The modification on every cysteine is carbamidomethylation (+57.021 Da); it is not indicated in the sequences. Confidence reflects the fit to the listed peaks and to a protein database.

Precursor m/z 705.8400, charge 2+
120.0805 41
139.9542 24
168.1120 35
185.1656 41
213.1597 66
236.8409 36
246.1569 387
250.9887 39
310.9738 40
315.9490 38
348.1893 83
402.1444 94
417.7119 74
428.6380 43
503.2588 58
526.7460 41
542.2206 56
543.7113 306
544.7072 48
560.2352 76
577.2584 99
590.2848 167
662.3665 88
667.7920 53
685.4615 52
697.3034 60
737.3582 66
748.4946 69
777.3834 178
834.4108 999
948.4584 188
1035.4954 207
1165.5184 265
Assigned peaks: y2 at 246.16, y5 at 503.26, y6 at 590.28, y7 at 737.36, y8 at 834.41, y8^2+ at 417.71, y9 at 948.46, y10 at 1035.50, b5 at 577.26, b11 at 1165.52, b5-NH3 at 560.24, a3 at 348.19, imm F at 120.08
Suggested sequence: IN[Deamidated]FSNPFSAADAR
Confidence: 90%
Explained intensity: 66%; Bonds covered: 7 of 12; From protein: Calcipressin-1 (RCAN1, P53805); Protein's organism: Homo sapiens; Order not fixed by the main ion series: I1-F3, A9-D11, A12-R13

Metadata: Sample source (organism): Homo sapiens. The protease used was trypsin. The experiment used HCD for fragmentation.